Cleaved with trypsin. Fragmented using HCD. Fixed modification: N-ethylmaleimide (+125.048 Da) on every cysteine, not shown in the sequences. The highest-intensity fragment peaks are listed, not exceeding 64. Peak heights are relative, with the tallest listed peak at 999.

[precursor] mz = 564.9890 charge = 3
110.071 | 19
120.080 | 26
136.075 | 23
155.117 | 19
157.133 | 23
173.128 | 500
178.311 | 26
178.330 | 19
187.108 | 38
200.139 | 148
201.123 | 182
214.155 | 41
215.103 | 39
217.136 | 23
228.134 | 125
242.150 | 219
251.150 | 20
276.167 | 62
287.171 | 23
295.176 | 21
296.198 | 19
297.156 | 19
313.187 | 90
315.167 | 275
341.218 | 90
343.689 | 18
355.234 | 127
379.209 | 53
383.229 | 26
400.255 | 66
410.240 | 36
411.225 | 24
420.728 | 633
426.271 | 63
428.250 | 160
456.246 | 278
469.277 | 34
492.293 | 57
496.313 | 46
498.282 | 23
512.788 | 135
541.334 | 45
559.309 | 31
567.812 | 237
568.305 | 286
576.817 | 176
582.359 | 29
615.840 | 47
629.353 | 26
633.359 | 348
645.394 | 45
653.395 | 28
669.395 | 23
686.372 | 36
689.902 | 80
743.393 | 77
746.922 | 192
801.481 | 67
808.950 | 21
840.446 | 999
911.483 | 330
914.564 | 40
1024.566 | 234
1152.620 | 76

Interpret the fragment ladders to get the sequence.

Precursor m/z 564.9890 at 3+ works out to 1691.945 Da neutral mass.

Reading the y ions from the C-terminus, with water plus a proton (19.018) as the start:
y 379.209: +360.191 = residues not identified by this step
y 492.293: +113.084 = L/I
y 629.353: +137.060 = H
y 686.372: +57.019 = G
y 743.393: +57.021 = G
y 840.446: +97.053 = P
y 911.483: +71.037 = A
y 1024.566: +113.083 = L/I
y 1152.620: +128.054 = Q
From the end of the y ladder to the whole peptide (MH+): 540.33 = residues not identified by this step

b ladder as read from the N-terminus, with a proton (1.007) as the base:
b2 201.123: +200.116 = possibly L/I + S, or T + V
b3 315.167: +114.044 = N
b4 428.250: +113.083 = L/I
b5 541.334: +113.084 = L/I
b6 669.395: +128.061 = Q

That gives [200.116 Da]NLLQLAPGGHL[360.191 Da]; these steps do not settle the rest. L is written for L/I.

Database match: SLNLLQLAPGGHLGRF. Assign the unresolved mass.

The gap of 200.116 is SL, calculated 200.116.
The gap of 360.191 is GRF, calculated 360.191.
Its calculated mass is 1691.947 Da, and the precursor gives 1691.945.

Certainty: 99%
Fragment annotation: 379.21 [y3], 492.29 [y4], 629.35 [y5], 686.37 [y6], 343.69 [y6++], 743.39 [y7], 840.45 [y8], 420.73 [y8++], 911.48 [y9], 456.25 [y9++], 1024.57 [y10], 512.79 [y10++], 1152.62 [y11], 576.82 [y11++], 633.36 [y12++], 689.90 [y13++], 746.92 [y14++], 498.28 [y14+++], 201.12 [b2], 315.17 [b3], 428.25 [b4], 541.33 [b5], 669.40 [b6], 568.31 [y11-NH3++], 297.16 [b3-H2O], 410.24 [b4-H2O], 411.23 [b4-NH3], 173.13 [a2], 287.17 [a3], 400.26 [a4], 559.31 [prec-NH3+++], 200.14 [int LN-CO], 214.16 [int LQ-CO], 228.13 [int LN], 242.15 [int LQ], 251.15 [int HL], 313.19 [int QLA], 341.22 [int LNL], 355.23 [int LLQ], 426.27 [int LQLA], 469.28 [int NLLQ], 110.07 [imm(H)], 120.08 [imm(F)]